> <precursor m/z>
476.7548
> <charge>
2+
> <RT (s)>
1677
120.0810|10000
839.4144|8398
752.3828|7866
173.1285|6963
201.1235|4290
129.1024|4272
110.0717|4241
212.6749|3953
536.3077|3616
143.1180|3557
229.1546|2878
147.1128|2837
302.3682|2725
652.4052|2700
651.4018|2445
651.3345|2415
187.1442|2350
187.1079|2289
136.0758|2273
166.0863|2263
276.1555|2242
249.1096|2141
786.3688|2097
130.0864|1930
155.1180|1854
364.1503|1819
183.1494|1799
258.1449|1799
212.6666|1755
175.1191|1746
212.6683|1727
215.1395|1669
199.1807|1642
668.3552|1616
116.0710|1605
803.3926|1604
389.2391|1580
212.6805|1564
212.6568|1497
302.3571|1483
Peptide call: LSTDFLEK - 0.99
Mods: none | Theoretical neutral mass: 951.4913 Da | Error: +3.9 ppm | Bonds covered: 7 of 7 | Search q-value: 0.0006
Peak annotations: 120.0810 imm. F, 129.1024 y1-H2O+, 130.0864 y1-NH3+, 147.1128 y1+, 173.1285 a2+, 201.1235 b2+, 258.1449 y2-H2O+, 276.1555 y2+, 364.1503 TDF internal, 389.2391 y3+, 536.3077 y4+, 651.3345 y5+, 752.3828 y6+, 839.4144 y7+

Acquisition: Sample: Legionella pneumophila. Proteins were cut into peptides with trypsin. Fragmentation: HCD; instrument: Q Exactive.